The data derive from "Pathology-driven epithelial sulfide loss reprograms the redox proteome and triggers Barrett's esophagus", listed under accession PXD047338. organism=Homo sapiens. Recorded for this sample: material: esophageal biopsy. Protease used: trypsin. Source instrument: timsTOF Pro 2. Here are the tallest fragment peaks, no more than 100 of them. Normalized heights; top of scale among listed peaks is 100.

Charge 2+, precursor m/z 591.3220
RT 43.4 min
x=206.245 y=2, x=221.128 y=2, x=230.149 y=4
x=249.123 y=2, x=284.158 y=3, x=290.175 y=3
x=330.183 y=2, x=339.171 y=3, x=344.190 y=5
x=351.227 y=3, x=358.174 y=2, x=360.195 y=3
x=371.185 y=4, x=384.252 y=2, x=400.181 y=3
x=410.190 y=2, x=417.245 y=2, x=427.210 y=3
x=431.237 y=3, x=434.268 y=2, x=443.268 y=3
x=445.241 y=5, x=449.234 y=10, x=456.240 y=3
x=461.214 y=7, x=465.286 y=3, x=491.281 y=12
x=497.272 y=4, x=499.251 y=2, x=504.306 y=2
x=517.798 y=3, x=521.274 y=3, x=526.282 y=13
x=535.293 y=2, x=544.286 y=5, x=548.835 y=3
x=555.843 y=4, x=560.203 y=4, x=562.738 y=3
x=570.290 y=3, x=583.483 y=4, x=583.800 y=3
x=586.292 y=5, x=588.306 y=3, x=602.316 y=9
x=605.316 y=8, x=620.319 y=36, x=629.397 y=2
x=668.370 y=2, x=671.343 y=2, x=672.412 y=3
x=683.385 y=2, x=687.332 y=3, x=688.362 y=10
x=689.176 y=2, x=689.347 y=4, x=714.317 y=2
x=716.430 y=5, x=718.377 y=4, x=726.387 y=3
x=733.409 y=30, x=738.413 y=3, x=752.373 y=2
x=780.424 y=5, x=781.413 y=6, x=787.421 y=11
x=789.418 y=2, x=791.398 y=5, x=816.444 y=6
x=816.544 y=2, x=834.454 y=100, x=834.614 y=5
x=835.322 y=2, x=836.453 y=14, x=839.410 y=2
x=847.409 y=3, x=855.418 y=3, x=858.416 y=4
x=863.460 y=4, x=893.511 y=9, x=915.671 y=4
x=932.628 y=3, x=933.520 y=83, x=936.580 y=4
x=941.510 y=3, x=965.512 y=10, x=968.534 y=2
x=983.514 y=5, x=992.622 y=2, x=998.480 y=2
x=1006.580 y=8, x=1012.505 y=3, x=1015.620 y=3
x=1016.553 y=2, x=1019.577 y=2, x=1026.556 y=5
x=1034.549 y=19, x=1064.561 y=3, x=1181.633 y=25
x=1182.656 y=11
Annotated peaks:
y4: 491.28
y5 +E: 620.32
y6 +L: 733.41
y7 +T: 834.45
y8 +V: 933.52
y9++ +T: 517.80
b2 +FT: 249.12
b4 +VT: 449.23
y5-H2O: 602.32
y7-H2O: 816.44
y9-H2O: 1016.55
b3-H2O: 330.18
a2: 221.13
parent: 1181.63
internal TK: 230.15
Sequence: FTVTLETKDK
Probability correct: 0.99
Chemical formula: C53H88N12O18 | Monoisotopic mass: 1180.6340 Da | Precursor error: -3.8 ppm | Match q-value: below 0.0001 | From protein: Alpha-2-macroglobulin-like protein 1 (A2ML1, A8K2U0) | Location: 52-61 | Neutral mass: 1180.629 Da